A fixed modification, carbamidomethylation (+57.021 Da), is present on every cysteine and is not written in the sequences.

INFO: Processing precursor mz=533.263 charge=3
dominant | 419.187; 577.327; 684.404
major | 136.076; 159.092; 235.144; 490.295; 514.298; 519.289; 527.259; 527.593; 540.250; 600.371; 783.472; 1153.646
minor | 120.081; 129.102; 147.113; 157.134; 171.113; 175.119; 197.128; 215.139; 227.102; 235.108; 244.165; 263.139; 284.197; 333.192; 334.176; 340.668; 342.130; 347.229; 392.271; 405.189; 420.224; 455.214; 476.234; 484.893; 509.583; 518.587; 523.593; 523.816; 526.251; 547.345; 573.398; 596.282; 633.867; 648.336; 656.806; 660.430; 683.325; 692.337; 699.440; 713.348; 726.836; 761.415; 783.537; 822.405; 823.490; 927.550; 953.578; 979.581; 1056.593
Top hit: ATISSPLELEGTVSR with a calcium ion in place of two protons (+37.947 Da) (unlocalised) (confidence 40%)
Labelled peaks:
mz,ion
175.119,y1
509.583,y14^3
519.289,y5
527.259,prec-18^3
527.593,prec-18^3 M+1
648.336,y6
656.806,y12^2
713.348,y13^2
761.415,y7

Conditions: The sample is from Mus musculus. Recorded for this sample: strain: Min6; material: pancreatic beta cell line cells; treatment: anti-Flag pull-down; extract: Flag immunoprecipitation eluate. Digest: trypsin. MS2 spectra: HCD, acquired on Orbitrap Fusion Lumos.